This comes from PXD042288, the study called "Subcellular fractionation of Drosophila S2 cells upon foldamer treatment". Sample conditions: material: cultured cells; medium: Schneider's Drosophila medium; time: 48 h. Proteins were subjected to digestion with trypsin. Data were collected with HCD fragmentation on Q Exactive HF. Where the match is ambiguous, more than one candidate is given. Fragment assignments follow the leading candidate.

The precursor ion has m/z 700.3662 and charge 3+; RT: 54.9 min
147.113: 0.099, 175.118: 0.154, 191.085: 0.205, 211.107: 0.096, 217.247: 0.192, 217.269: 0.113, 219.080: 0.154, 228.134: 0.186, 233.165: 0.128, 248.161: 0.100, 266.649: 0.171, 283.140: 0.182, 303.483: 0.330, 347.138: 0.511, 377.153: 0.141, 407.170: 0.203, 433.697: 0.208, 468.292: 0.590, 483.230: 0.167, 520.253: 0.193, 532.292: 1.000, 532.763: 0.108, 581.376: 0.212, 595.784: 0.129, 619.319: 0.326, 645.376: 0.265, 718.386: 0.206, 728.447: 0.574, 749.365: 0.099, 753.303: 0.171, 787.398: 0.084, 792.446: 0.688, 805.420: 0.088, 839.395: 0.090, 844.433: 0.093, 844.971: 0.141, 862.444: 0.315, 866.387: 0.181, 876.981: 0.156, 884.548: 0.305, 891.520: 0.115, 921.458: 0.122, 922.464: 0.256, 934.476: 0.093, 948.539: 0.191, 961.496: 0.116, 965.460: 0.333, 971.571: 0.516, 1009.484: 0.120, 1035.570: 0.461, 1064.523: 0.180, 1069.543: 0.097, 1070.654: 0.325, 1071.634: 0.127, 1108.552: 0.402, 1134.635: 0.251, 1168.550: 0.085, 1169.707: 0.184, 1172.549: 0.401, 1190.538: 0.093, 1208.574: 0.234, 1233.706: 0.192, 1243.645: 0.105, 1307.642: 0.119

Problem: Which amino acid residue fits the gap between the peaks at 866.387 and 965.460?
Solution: The distance between the peaks is 99.073, which fits the residue mass of valine (V), 99.068.

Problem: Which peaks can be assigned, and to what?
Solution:
y1: 175.12
a2: 191.09
b2: 219.08
y4^2: 266.65
b3-CH4SO: 283.14
b3: 347.14
b7^2: 377.15
PGDH internal: 407.17
b8^2: 433.70
y4-CH4SO: 468.29
b9^2: 483.23
PGDHI internal: 520.25
y4: 532.29
b10^2: 532.76
y5-CH4SO: 581.38
b12-H2O^2: 595.78
PGDHIV internal: 619.32
y5: 645.38
y6-CH4SO: 728.45
b7: 753.30
y6: 792.45
b8: 866.39
y16^2: 876.98
y7: 891.52
y8: 948.54
b9: 965.46
y9-CH4SO: 971.57
y9: 1035.57
b10: 1064.52
y10: 1134.64
y11-CH4SO: 1169.71
b12: 1208.57
y11: 1233.71
b13-CH4SO: 1243.65
b13: 1307.64

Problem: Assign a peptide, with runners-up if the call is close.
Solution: M[+15.9949]AQPGDHIVVSGVFLPLM[+15.9949]R, 99%

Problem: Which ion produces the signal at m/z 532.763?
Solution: Ion: b10^2. m/z: 532.763. Corresponds to the first 10 residues (MAQPGDHIVV), charge 2+.

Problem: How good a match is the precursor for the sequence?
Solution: Error +3.1 ppm vs. calculated m/z 700.3641.

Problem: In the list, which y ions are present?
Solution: y1, y4, y5, y6, y7, y8, y9, y10, y11 and y16.

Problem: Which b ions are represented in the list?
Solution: b2, b3, b7, b8, b9, b10, b12 and b13.